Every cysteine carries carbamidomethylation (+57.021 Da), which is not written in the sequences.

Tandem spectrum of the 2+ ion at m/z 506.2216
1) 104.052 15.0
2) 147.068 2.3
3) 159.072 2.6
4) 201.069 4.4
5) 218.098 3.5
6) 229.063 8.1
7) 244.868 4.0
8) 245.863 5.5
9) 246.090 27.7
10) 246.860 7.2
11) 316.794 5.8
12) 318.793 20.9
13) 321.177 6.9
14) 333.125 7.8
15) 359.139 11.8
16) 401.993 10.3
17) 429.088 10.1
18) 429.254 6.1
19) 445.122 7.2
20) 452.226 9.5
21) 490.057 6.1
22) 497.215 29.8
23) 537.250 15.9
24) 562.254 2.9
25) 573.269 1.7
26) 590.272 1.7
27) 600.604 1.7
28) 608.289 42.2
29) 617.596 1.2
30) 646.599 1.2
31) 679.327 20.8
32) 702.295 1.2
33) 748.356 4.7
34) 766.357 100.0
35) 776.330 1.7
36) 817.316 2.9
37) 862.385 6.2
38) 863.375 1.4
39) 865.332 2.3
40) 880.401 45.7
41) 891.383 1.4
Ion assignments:
mz,ion
321.177,y3
537.250,y5
608.289,y6
679.327,y7
766.357,y8
880.401,y9
246.090,b2
333.125,b3
865.332,b9
590.272,y6-H2O
748.356,y8-H2O
862.385,y9-H2O
863.375,y9-NH3
229.063,b2-NH3
218.098,a2
497.215,precursor-H2O++
104.052,imm. M
Best match: MNSAASESSK [99%]
Modified residues: none | Chemical formula: C38H66N12O18S | Calculated mass: 1010.4339 Da | Error: -5.2 ppm | Intensity explained: 72% | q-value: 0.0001 | From protein: Late embryogenesis abundant protein like (CEY00_Acc00999, A0A2R6S2H9) | Protein positions: 103-112 | Measured neutral mass: 1010.429 Da | Order taken from the database: S6-E7

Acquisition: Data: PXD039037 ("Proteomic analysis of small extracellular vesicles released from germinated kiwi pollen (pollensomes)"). Sampled organism(s): Actinidia chinensis. Experimental condition: material: extracellular vesicles from pollen; treatment: germinated pollen; medium: germination medium (10% sucrose, boric acid, calcium nitrate). Digestion was done with trypsin. Recorded on TripleTOF 6600.